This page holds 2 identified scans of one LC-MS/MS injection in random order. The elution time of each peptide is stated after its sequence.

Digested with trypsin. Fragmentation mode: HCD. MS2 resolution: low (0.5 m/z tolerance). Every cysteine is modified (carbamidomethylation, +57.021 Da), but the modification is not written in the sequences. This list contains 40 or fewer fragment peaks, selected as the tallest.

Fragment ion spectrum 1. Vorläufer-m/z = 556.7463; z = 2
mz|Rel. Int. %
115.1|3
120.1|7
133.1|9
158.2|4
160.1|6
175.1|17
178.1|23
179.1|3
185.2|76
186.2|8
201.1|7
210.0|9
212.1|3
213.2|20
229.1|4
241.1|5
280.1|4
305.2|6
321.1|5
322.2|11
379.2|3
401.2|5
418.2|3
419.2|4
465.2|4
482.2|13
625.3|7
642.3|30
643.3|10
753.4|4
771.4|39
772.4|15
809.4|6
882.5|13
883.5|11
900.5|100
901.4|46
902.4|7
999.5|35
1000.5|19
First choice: IVEECCFR - 99%
Ions assigned: y1 (175.1) | y2 (322.2) | y3 (482.2) | y4 (642.3) | y5 (771.4) | y6 (900.5) | y7 (999.5) | b2 (213.2) | y1-NH3 (158.2) | y2-NH3 (305.2) | y3-NH3 (465.2) | y4-NH3 (625.3) | y5-H2O (753.4) | y6-H2O (882.5) | a2 (185.2) | immonium F (120.1) | y4 isotope (643.3) | y5 isotope (772.4) | y6 isotope (901.4) | y7 isotope (1000.5)
Retention time: 36.4 min

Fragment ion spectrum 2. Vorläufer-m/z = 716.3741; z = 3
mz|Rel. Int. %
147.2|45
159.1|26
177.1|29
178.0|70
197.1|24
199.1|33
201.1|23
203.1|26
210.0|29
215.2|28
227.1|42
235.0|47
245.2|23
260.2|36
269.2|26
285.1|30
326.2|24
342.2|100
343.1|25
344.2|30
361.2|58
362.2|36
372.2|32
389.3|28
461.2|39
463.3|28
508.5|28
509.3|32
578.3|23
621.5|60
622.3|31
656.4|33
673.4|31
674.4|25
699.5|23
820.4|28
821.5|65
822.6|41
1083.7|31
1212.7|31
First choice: QLFSGGTFPEDFSILFTIK - 99%
Ions assigned: y1 (147.2) | y2 (260.2) | y4 (508.5) | y5 (621.5) | y7 (821.5) | y9 (1083.7) | y10 (1212.7) | b3 (389.3) | y3-NH3 (344.2) | y3 or a3 (361.2) | b8-H2O or b15++ (820.4) | y5 isotope (622.3) | y7 isotope (822.6)
Retention time: 109.0 min